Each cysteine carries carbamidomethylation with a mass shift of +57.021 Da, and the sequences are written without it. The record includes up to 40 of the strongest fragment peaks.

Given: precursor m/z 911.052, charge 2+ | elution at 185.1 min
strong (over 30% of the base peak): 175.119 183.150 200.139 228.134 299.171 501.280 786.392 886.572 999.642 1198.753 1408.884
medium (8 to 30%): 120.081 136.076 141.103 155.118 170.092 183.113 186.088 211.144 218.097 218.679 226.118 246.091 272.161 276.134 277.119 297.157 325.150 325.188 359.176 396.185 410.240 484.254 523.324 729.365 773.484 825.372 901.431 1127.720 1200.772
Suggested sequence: NIANPIAQILSTALLLR
Estimated confidence: confident
Share of listed intensity explained: 55%; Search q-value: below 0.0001; Protein: 3-isopropylmalate dehydrogenase (leuB, B4F195); Residues: 294-310; Species: Proteus mirabilis; Neutral mass: 1820.089 Da; Order not shown by the fragments: N1-I2, P5-I6, Q8-I9, S11-L16
Assignments: y1 (175.119), int. PI-CO (183.150), int. AN (186.088), a2 (200.139), int. PI (211.144), b2 (228.134), b3 (299.171), int. NPI (325.188), b4-NH3 (396.185), int. PIAQ (410.240), int. PIAQI (523.324), y7 (773.484), y8 (886.572), y10 (1127.720), y11 (1198.753), y13 (1408.884)
Another precursor seems to contribute: NMITGAAQMDGAILVVAATDGPMPQTR, 3+, precursor 910.45. Ions: b2 (246.091), b3 (359.176), y4 (501.280), y6 (729.365), y7 (786.392)

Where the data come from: Organisms in this study: Candida albicans and Proteus mirabilis HI4320. Pellets were bead-beaten in SDS lysis buffer; supernatants were concentrated on C4 SPE. Proteins were reduced, alkylated, acetone-precipitated and digested with trypsin/LysC. Nano-LC on a 50 cm C18 column, positive ESI, Q Exactive HF data-dependent Top15 HCD, label-free. Sample conditions: strain: HI4320; medium: KBM cell culture medium; treatment: none (unconditioned medium); time: 5 h. enzyme=trypsin. The mass spectrometer used for acquisition was Q Exactive HF.